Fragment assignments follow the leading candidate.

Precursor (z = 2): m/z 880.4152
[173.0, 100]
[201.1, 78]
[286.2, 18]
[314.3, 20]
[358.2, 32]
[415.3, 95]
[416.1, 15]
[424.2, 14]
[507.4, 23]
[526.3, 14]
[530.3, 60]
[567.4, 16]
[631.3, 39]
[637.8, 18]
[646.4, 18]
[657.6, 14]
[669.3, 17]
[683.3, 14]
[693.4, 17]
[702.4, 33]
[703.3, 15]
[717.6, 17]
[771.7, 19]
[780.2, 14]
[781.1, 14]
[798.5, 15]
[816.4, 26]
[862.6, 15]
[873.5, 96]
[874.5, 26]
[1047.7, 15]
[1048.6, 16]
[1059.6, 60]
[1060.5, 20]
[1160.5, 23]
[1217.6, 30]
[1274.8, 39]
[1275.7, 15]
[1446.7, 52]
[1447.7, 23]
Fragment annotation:
a2: 173.0
b2: 201.1
a3: 286.2
b3: 314.3
y3: 358.2
y4: 415.3
y4 iso1: 416.1
y5: 530.3
y6: 631.3
y13++: 637.8
b8-H2O: 683.3
y7: 702.4
y7 iso1: 703.3
y8: 816.4
y9: 873.5
y9 iso1: 874.5
y10: 1059.6
y10 iso1: 1060.5
y11: 1160.5
y12: 1217.6
y13: 1274.8
y13 iso1: 1275.7
y15: 1446.7
y15 iso1: 1447.7
Putative peptide: SILGDGGTWGNATDGPNK (0.99)
Modifications: none | Formula: C74H114N22O28 | Intensity explained: 79% | Bonds covered: 13 of 17 | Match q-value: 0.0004 | Protein's organism: Ruminiclostridium cellulolyticum | Observed mass: 1758.816 Da | Order taken from the database: S1-I2, G4-D5, P16-K18

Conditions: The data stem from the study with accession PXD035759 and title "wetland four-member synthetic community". The sample: organism: Ruminiclostridium cellulolyticum + Desulfovibrio vulgaris + Methanospirillum hungatei + Methanosaeta concilii; strain: H10 + Hildenborough + JF-1 + GP6; material: cells (quad-culture cell pellet); medium: modified VM medium with 10 g/L cellulose. The sample was digested using trypsin. How were the spectra acquired? On LTQ Orbitrap Elite, using HCD. Expect fragment mass errors of up to 0.5 m/z.